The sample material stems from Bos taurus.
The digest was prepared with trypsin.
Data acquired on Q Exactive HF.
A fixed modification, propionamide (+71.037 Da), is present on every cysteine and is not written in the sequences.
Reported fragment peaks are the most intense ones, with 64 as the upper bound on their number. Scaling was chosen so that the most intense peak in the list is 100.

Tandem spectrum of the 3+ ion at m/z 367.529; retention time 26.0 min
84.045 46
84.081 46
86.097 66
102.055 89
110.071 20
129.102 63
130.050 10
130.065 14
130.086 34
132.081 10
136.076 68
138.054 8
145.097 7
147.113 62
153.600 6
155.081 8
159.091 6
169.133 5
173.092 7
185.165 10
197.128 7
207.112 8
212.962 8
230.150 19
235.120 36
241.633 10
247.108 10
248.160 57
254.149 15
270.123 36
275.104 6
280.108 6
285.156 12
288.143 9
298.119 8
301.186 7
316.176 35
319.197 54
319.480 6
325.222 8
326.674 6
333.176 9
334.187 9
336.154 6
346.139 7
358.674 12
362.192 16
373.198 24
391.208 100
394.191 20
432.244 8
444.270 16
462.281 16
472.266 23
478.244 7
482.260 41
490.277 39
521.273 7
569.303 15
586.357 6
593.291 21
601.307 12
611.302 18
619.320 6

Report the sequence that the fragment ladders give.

Precursor: m/z 367.529; charge: 3+; neutral mass: 1099.565 Da.

From the C-terminus, the y series, with water plus one proton (19.018) as its origin:
y1 147.113: +128.095 = K
y2 248.160: +101.047 = T
y3 319.197: +71.037 = A
y4 482.260: +163.063 = Y
y5 611.302: +129.042 = E
Gap from the last y ion to MH+: 489.27 = a gap of unknown composition

b ladder, read from the N-terminal end, beginning with a proton (1.007):
b2 235.120: +234.113 = possibly A + Y, or F + S, or H + P
b3 334.187: +99.067 = V
b4 391.208: +57.021 = G
b5 490.277: +99.069 = V
b6 619.320: +129.043 = E

Together the steps give (234.113 Da)VGVEYATK, with each open stretch written as its mass.

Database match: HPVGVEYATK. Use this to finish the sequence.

HP accounts for the 234.113 gap (calc. 234.112).
Its calculated mass is 1099.566 Da, and the precursor gives 1099.565.

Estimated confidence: 99%
Explained peaks:
- 391.21: b4
- 102.06: immonium E
- 136.08: immonium Y
- 129.10: y1-18
- 147.11: y1
- 248.16: y2
- 319.20: y3
- 84.05: immonium E-18
- 84.08: immonium K-17
- 482.26: y4
- 490.28: b5
- 235.12: b2
- 316.18: b3-18
- 130.09: y1-17
- 373.20: b4-18
- 472.27: b5-18
- 593.29: y5-18
- 110.07: immonium H
- 230.15: y2-18
- 611.30: y5
- 462.28: a5
- 254.15: internal PVG
- 601.31: b6-18
- 241.63: y4^2+
- 334.19: b3
- 155.08: internal AT-18
- 145.10: internal AT-28
- 301.19: y3-18
- 173.09: internal AT
- 197.13: internal PV
- 619.32: b6
- 336.15: internal YAT
- 169.13: internal PV-28